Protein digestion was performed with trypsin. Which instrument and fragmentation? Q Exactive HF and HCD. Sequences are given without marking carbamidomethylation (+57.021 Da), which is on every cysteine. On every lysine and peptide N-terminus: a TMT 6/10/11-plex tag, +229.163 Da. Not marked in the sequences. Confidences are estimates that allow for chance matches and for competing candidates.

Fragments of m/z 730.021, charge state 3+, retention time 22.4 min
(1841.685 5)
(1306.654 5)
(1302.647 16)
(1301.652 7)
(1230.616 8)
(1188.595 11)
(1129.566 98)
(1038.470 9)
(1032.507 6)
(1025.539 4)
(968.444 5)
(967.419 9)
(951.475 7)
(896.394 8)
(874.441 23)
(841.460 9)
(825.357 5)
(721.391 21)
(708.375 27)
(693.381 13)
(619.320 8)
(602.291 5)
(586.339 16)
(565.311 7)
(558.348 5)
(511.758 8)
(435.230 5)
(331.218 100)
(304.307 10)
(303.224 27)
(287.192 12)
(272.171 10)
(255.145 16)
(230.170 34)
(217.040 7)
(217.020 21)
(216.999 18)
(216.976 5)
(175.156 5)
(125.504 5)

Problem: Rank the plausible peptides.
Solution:
#1 TYAQSGNAQAAATCEYPR	probable, 90%

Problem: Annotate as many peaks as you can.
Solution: whole tag 230.170, y2-NH3 255.145, y2 272.171, a1 303.224, b1 331.218, y3 435.230, b3 565.311, b4 693.381, y6 825.357, y7 896.394, b7 951.475, y8 967.419, y9 1038.470